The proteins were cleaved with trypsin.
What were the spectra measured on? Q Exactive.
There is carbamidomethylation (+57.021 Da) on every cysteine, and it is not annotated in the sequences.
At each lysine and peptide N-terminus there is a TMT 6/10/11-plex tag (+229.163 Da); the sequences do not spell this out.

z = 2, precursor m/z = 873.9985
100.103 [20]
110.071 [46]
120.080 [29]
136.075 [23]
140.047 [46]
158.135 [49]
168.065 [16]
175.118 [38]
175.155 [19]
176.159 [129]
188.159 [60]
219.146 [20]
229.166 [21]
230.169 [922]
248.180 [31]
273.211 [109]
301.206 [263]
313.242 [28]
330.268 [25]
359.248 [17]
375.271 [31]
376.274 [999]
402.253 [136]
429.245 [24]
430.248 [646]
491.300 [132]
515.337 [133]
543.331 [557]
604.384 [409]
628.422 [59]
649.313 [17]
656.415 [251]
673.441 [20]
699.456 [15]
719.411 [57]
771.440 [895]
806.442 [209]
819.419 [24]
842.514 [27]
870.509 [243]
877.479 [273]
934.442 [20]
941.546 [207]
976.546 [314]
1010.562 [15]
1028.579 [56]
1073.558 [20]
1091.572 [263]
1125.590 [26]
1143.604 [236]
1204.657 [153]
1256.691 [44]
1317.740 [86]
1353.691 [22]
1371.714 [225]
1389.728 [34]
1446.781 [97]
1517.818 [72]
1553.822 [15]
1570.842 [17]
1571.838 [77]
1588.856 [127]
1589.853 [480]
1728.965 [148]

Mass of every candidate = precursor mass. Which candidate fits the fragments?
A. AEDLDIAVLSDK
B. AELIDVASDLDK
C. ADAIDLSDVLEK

AELIDVASDLDK, choice B. Matching the b and y ions to the spectrum gives 8 for A, 22 for B and 4 for C.

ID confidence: 0.99
Identified fragments: {"230.169": "whole tag", "273.211": "a(1)", "301.206": "b(1)", "359.248": "y(1)-NH3", "376.274": "y(1)", "402.253": "a(2)", "430.248": "b(2)", "491.300": "y(2)", "515.337": "a(3)", "543.331": "b(3)", "604.384": "y(3)", "628.422": "a(4)", "656.415": "b(4)", "719.411": "y(4)", "771.440": "b(5)", "806.442": "y(5)", "842.514": "a(6)", "870.509": "b(6)", "877.479": "y(6)", "941.546": "b(7)", "976.546": "y(7)", "1010.562": "b(8)-H2O", "1028.579": "b(8)", "1073.558": "y(8)-H2O", "1091.572": "y(8)", "1125.590": "b(9)-H2O", "1143.604": "b(9)", "1204.657": "y(9)", "1256.691": "b(10)", "1317.740": "y(10)", "1371.714": "b(11)", "1446.781": "y(11)"}